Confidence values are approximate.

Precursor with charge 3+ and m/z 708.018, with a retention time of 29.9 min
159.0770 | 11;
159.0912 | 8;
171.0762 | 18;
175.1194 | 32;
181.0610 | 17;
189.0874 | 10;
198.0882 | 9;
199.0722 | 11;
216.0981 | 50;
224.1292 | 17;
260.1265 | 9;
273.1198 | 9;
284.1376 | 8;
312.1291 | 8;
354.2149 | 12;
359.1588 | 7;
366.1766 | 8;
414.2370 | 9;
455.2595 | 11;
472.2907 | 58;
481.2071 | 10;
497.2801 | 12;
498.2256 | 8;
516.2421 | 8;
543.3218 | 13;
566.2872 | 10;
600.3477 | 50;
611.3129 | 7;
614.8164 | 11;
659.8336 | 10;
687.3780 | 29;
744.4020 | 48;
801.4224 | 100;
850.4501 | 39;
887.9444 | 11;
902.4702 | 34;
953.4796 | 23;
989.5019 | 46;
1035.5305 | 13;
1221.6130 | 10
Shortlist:
  SQGGSVLTSTSQSTGGSGAPTVR (high)
Modifications: none; Theoretical neutral mass: 2121.0298 Da; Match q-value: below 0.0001
Fragment matches:
159.0770 | 11 <internal TG>;
159.0912 | 8 <?>;
171.0762 | 18 <internal TS-H2O>;
175.1194 | 32 <y(1)>;
181.0610 | 17 <?>;
189.0874 | 10 <internal TS>;
198.0882 | 9 <b(2)-H2O>;
199.0722 | 11 <b(2)-NH3>;
216.0981 | 50 <b(2)>;
224.1292 | 17 <?>;
260.1265 | 9 <?>;
273.1198 | 9 <b(3)>;
284.1376 | 8 <?>;
312.1291 | 8 <b(4)-H2O>;
354.2149 | 12 <?>;
359.1588 | 7 <?>;
366.1766 | 8 <?>;
414.2370 | 9 <?>;
455.2595 | 11 <y(4)-NH3>;
472.2907 | 58 <y(4)>;
481.2071 | 10 <?>;
497.2801 | 12 <?>;
498.2256 | 8 <?>;
516.2421 | 8 <b(6)>;
543.3218 | 13 <y(5)>;
566.2872 | 10 <?>;
600.3477 | 50 <y(6)>;
611.3129 | 7 <b(7)-H2O>;
614.8164 | 11 <?>;
659.8336 | 10 <?>;
687.3780 | 29 <y(7)>;
744.4020 | 48 <y(8)>;
801.4224 | 100 <y(9)>;
850.4501 | 39 <?>;
887.9444 | 11 <y(19)-H2O(2+)>;
902.4702 | 34 <y(10)>;
953.4796 | 23 <?>;
989.5019 | 46 <y(11)>;
1035.5305 | 13 <?>;
1221.6130 | 10 <?>

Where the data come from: The sample is from Streptomyces peucetius subsp. caesius. Cleavage enzyme: trypsin. How were the spectra acquired? On Q Exactive HF, using HCD.